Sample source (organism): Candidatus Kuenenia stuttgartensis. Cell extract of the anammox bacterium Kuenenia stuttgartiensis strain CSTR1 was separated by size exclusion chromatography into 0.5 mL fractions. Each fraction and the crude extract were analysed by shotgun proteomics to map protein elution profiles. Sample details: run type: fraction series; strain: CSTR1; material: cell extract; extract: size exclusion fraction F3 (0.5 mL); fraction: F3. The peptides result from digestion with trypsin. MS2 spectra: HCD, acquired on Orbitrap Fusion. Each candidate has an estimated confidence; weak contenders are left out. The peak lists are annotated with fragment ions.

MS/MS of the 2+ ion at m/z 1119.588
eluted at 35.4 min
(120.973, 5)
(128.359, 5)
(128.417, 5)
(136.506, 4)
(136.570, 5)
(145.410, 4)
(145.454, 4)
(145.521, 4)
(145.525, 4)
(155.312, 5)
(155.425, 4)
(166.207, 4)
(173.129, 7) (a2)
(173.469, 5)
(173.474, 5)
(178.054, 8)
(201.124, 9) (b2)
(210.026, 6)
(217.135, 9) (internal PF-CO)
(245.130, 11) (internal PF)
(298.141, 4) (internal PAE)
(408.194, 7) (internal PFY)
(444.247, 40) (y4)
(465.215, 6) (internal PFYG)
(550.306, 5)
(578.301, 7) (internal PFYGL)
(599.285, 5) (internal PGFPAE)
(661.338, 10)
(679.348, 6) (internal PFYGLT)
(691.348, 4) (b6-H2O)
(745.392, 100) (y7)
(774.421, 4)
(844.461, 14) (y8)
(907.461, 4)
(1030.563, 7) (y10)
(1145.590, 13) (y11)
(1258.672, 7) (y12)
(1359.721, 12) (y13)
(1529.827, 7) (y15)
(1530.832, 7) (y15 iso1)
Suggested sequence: SITPFYGLTIDSVVPGFPAEK
P(correct): 90%
PTMs: none
Elemental formula: C106H160N22O31
Monoisotopic mass: 2237.1620 Da
Bond coverage: 9 of 20
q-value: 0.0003
Residues whose order the peaks leave open: S1-I2, T3-Y6, G7-L8, S12-V13, P15-F17, P18-K21